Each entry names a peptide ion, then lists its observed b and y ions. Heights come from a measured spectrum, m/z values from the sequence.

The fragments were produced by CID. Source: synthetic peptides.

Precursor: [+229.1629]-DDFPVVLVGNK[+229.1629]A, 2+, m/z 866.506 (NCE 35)
345.197 | 14.00% b1
447.313 | 6.00% y2
460.224 | 100.00% b2
561.356 | 6.00% y3
607.292 | 37.01% b3
618.377 | 41.99% y4
704.345 | 8.00% b4
717.446 | 26.00% y5
803.414 | 22.00% b5
821.982 | 14.00% b11++
830.530 | 37.01% y6
902.482 | 33.01% b6
929.598 | 22.00% y7
1015.566 | 28.00% b7
1028.667 | 5.00% y8
1114.635 | 23.00% b8
1125.719 | 64.99% y9
1171.656 | 4.00% b9
1272.788 | 50.98% y10
1285.699 | 4.00% b10
1387.815 | 9.00% y11

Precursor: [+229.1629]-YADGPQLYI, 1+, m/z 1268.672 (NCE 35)
393.234 | 5.00% b1
464.271 | 8.00% b2
579.298 | 100.00% b3
633.361 | 1.00% y5
636.319 | 10.00% b4
690.382 | 1.00% y6
733.372 | 2.00% b5
861.430 | 32.01% b6
876.446 | 2.00% y8
974.514 | 62.99% b7
1137.578 | 75.98% b8

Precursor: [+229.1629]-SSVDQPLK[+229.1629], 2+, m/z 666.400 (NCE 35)
317.202 | 2.00% b1
376.276 | 12.00% y1
404.234 | 4.00% b2
464.787 | 1.00% y6++
489.360 | 4.00% y2
503.303 | 8.00% b3
508.303 | 3.00% y7++
586.413 | 28.00% y3
618.330 | 100.00% b4
714.471 | 24.00% y4
746.388 | 18.99% b5
829.498 | 8.00% y5
843.441 | 2.00% b6
928.567 | 4.00% y6
956.525 | 6.00% b7
1015.599 | 4.00% y7